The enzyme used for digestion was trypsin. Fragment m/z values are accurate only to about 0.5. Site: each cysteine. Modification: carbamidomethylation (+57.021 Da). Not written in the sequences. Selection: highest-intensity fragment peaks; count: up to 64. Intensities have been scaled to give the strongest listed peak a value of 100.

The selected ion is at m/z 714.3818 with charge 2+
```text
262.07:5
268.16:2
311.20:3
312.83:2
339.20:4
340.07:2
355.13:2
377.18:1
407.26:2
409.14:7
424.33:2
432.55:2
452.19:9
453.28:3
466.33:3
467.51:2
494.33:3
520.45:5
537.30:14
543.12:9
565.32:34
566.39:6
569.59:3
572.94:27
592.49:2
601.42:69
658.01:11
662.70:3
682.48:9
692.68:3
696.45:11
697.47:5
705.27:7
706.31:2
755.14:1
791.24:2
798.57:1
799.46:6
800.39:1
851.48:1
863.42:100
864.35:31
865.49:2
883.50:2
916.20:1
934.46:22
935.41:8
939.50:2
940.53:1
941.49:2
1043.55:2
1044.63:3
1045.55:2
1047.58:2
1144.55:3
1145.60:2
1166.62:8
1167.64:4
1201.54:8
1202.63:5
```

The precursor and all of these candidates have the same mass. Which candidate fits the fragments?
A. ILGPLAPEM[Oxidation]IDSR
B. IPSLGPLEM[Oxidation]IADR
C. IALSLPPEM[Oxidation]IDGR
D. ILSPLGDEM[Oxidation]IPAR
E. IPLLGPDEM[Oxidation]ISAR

Option A: ILGPLAPEM[Oxidation]IDSR. b and y ions matched to peaks: 17 for A, 4 for B, 4 for C, 5 for D and 5 for E.

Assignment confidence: almost certain, 99%
Ions assigned: y2 262.07 | y3 377.18 | y7 863.42 | y8 934.46 | y10 1144.55 | y10^2 572.94 | y11 1201.54 | y11^2 601.42 | y12^2 658.01 | b5 494.33 | b6 565.32 | b11 1166.62 | a5 466.33 | a6 537.30 | parent-H2O^2 705.27 | b6 isotope 566.39 | y7 isotope 864.35 | y8 isotope 935.41 | y10 isotope 1145.60 | b11 isotope 1167.64 | y11 isotope 1202.63